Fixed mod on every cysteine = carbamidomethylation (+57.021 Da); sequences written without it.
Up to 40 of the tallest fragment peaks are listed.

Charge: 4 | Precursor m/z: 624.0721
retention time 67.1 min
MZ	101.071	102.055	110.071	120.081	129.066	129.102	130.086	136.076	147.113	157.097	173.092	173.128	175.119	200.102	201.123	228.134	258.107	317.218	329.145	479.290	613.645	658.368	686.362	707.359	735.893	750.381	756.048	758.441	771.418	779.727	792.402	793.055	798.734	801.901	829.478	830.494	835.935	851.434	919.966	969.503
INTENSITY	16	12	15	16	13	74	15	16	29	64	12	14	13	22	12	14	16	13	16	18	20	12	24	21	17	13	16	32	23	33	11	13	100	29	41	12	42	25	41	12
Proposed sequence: VGAEQAVHVGDDATADKAGAEALGIK 0.99
Modifications: none | Calculated monoisotopic mass: 2492.2507 Da | Matched intensity: 78% | Backbone bonds with an ion: 13 of 25 | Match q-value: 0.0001
Peak identities:
* 147.113 = y1
* 317.218 = y3
* 758.441 = y8
* 829.478 = y9
* 479.290 = y10 2+
* 658.368 = y14 2+
* 801.901 = y17 2+
* 851.434 = y18 2+
* 919.966 = y19 2+
* 613.645 = y19 3+
* 969.503 = y20 2+
* 756.048 = y23 3+
* 779.727 = y24 3+
* 798.734 = y25 3+
* 157.097 = b2
* 228.134 = b3
* 792.402 = b8
* 130.086 = y1-NH3
* 707.359 = y15-NH3 2+
* 129.102 = a2
* 129.066 = GA internal
* 173.092 = AT internal
* 200.102 = QA internal
* 258.107 = EQ internal
* 329.145 = AEQ internal
* 101.071 = immonium Q
* 102.055 = immonium E
* 110.071 = immonium H

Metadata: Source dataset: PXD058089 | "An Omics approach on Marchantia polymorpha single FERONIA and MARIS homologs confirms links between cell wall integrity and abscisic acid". Material from Marchantia polymorpha was analysed. Sample conditions: run type: fraction series; material: thallus with rhizoids; pooled conditions: Tak-1, Tak-2, Mpfer-1, Mpmri-1; extract: strong cation exchange fractionation; fraction: SCX fraction 7. Digestion was done with trypsin. How were the spectra acquired? On Q Exactive Plus, using HCD.